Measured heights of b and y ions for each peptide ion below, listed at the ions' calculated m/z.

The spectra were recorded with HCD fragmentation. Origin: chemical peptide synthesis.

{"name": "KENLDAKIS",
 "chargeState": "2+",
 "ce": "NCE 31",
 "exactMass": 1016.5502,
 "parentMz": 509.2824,
 "m_z": [219.134,258.145,347.229,418.266,456.761,485.272,533.293,600.299,671.336,760.420,799.431,889.463],
 "int": [333,53,93,107,506,67,53,333,666,120,999,133],
 "label": ["y2","b2","y3","y4","b8^2","b4","y5","b5","b6","y7","b7","y8"]}

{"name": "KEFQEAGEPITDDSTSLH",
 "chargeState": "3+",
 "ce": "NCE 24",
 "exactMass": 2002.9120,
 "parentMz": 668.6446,
 "m_z": [156.077,258.145,269.161,356.193,405.213,438.191,457.241,460.211,508.738,533.272,543.259,544.273,565.280,615.804,659.299,662.314,733.352,774.326,790.373,875.374,919.416,988.458,1085.511,1129.552],
 "int": [110,10,30,30,20,140,50,90,290,30,999,120,50,100,140,110,110,270,100,709,869,80,150,90],
 "label": ["y1","b2","y2","y3","b3","y8^2","y4","b8^2","b9^2","b4","y10^2","y5","b10^2","b11^2","y6","b5","b6","y7","b7","y8","b8","y9","y10","b10"]}

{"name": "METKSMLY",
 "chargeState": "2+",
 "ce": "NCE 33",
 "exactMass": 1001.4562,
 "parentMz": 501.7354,
 "m_z": [182.081,261.090,295.165,362.138,490.233,577.265,641.333,708.305,742.380,821.390,871.423],
 "int": [999,310,180,60,30,170,90,200,360,110,170],
 "label": ["y1","b2","y2","b3","b4","b5","y5","b6","y6","b7","y7"]}

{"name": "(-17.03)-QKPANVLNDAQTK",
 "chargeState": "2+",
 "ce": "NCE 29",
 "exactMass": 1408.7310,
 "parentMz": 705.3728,
 "m_z": [147.113,240.134,248.160,311.171,337.187,376.219,408.224,447.256,482.248,517.767,522.267,562.283,585.809,621.336,632.320,676.326,734.420,789.410,848.462,888.479,963.489,1002.521,1034.526,1073.559,1162.585,1170.611,1263.633],
 "int": [100,350,280,30,60,60,150,270,20,10,80,110,999,190,30,360,90,769,30,270,140,250,50,120,70,330,20],
 "label": ["y1","b2","y2","b6^2","b3","y3","b4","y4","b9^2","b10^2","b5","y5","y11^2","b6","b12^2","y6","b7","y7","b8","y8","b9","y9","b10","y10","b11","y11","b12"]}

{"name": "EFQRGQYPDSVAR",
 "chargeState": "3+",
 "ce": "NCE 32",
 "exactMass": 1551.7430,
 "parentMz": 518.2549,
 "m_z": [175.119,246.156,322.672,345.224,404.203,432.257,547.283,574.794,638.823,644.336,712.357,746.358,807.400,909.421,992.480],
 "int": [70,40,380,30,30,440,370,60,210,999,50,200,80,90,10],
 "label": ["y1","y2","y6^2","y3","y7^2","y4","y5","y10^2","y11^2","y6","y12^2","b6","y7","b7","y9"]}

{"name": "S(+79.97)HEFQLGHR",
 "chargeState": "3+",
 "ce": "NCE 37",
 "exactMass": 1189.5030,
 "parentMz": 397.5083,
 "m_z": [156.593,175.119,185.103,305.065,312.178,369.199,434.107,482.283,581.176,610.342],
 "int": [150,709,40,110,210,999,140,310,50,30],
 "label": ["y2^2","y1","y3^2","b2","y2","y3","b3","y4","b4","y5"]}

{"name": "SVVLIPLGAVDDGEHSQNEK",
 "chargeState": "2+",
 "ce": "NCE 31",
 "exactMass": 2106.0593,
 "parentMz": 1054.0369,
 "m_z": [147.113,187.108,286.176,390.198,399.260,512.344,518.257,605.289,693.300,742.348,749.842,798.368,854.910,928.412,1043.439,1158.466,1257.534,1328.571,1385.593,1498.677,1595.730,1708.814],
 "int": [20,180,929,20,759,70,20,60,60,90,20,420,70,170,120,90,60,40,130,40,999,50],
 "label": ["y1","b2","b3","y3","b4","b5","y4","y5","y13^2","y6","y14^2","y15^2","y16^2","y8","y9","y10","y11","y12","y13","y14","y15","y16"]}

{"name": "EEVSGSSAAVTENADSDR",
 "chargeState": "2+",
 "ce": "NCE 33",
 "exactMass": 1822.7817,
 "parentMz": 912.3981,
 "m_z": [175.119,259.092,290.146,358.161,377.178,445.193,492.205,502.214,563.242,589.246,677.285,747.316,806.328,818.353,907.375,917.421,1006.444,1077.481,1148.518,1235.550,1322.582,1379.603,1466.635,1565.704],
 "int": [350,729,40,130,509,30,120,20,100,30,300,20,210,40,999,10,609,659,370,360,170,260,380,40],
 "label": ["y1","b2","y2","b3","y3","b4","y4","b5","y5","b6","y6","b8","y7","b9","y8","b10","y9","y10","y11","y12","y13","y14","y15","y16"]}

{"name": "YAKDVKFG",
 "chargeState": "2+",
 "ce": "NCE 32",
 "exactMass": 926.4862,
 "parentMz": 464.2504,
 "m_z": [223.108,235.108,347.200,351.203,353.200,363.203,382.719,426.734,450.271,478.230,565.298,577.298,693.393,705.393,764.430],
 "int": [999,410,589,450,90,90,420,310,270,659,430,639,799,200,460],
 "label": ["y2","b2","y6^2","y3","b6^2","b3","y7^2","b7^2","y4","b4","y5","b5","y6","b6","y7"]}

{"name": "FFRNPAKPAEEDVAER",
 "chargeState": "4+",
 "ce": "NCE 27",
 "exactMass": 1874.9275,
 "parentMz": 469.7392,
 "m_z": [175.119,188.103,237.637,295.144,304.162,331.674,367.193,375.199,386.873,429.888,437.889,451.245,468.230,474.267,479.767,508.238,515.285,527.938,565.288,572.286,576.960,579.806,589.294,644.328,656.331,701.841,718.337,733.378,751.375,861.473],
 "int": [120,30,50,10,180,30,20,999,20,30,30,40,70,260,20,10,70,30,110,40,50,200,210,120,20,939,60,100,30,120],
 "label": ["y1","y3^2","y4^2","b2","y2","b5^2","b6^2","y3","b10^3","b11^3","y12^3","b3","b12^3","y4","b8^2","y9^2","b9^2","y14^3","b4","y10^2","y15^3","b10^2","y5","b11^2","y12^2","b12^2","y6","b6","b13^2","b7"]}

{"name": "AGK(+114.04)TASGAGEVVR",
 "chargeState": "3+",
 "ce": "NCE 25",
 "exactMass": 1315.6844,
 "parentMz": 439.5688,
 "m_z": [129.066,175.119,187.132,272.148,274.187,280.164,315.682,344.193,371.204,373.256,379.693,387.709,408.204,472.251,472.725,502.298,543.289,559.320,594.820,623.331,630.357,758.379,774.410,815.401,845.448,944.443,946.495],
 "int": [80,70,10,10,130,60,60,40,70,370,20,40,10,50,20,190,70,999,50,30,210,80,140,40,40,30,20],
 "label": ["b2","y1","y3^2","b5^2","y2","y5^2","y6^2","y7^2","b3","y3","b8^2","y8^2","b9^2","b4","b10^2","y4","b5","y5","y11^2","y12^2","y6","b8","y8","b9","y9","b10","y10"]}

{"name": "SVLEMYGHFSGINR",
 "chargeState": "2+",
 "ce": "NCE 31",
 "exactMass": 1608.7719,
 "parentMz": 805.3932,
 "m_z": [175.119,187.108,289.162,300.192,415.717,429.234,459.267,525.759,546.299,591.280,693.368,712.343,830.427,887.448,1050.512,1181.552,1310.595],
 "int": [799,599,220,330,190,280,160,390,380,240,420,749,290,999,789,539,350],
 "label": ["y1","b2","y2","b3","y7^2","b4","y4","y9^2","y5","y10^2","y6","y12^2","y7","y8","y9","y10","y11"]}